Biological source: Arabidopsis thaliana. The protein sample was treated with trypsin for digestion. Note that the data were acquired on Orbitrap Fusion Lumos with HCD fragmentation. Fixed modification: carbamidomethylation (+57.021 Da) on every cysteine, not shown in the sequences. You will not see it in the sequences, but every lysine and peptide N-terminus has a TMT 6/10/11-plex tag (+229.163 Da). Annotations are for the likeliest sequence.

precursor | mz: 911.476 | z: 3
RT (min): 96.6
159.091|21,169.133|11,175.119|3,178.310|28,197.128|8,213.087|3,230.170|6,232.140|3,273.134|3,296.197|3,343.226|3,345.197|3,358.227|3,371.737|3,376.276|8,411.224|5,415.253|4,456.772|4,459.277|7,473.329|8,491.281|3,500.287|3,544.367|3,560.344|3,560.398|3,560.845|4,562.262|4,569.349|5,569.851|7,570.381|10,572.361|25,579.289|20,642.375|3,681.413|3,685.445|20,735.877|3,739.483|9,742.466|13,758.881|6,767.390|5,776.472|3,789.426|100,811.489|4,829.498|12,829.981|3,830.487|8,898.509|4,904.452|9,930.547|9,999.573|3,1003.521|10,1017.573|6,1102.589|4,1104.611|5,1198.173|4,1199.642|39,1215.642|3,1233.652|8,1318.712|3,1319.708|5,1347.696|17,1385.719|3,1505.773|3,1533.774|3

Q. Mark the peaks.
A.
immonium W 159.091
int. PV-CO 169.133
y1 175.119
int. PV 197.128
int. DP 213.087
whole tag 230.170
y2 232.140
int. PVV 296.197
b2 358.227
int. PVVD 411.224
b3 459.277
a4 544.367
y5-NH3 562.262
b4 572.361
y5 579.289
b5 685.445
b6 742.466
y7 789.426
b7-H2O 811.489
b7 829.498
y8 904.452
b8 930.547
b9-H2O 999.573
y9 1003.521
b9 1017.573
y10 1102.589
b10 1104.611
y11 1199.642
b11-H2O 1215.642
b11 1233.652
a12 1319.708
b12 1347.696
y12 1385.719
a13 1505.773
b13 1533.774

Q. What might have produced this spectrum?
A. GATILGSTSSENWPVVDPLPSYGR, probability 99%

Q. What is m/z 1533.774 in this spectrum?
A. The ion at m/z 1533.774 is b13, corresponding to the first 13 residues (GATILGSTSSENW), charge 1+.

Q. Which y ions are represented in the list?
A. y1, y2, y5, y7, y8, y9, y10, y11 and y12.

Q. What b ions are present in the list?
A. b2, b3, b4, b5, b6, b7, b8, b9, b10, b11, b12 and b13.

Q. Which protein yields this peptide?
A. (thale cress) hypothetical protein (At3g62110, A0A654FJY5), residues 105 to 128 (shared; other genes: 1).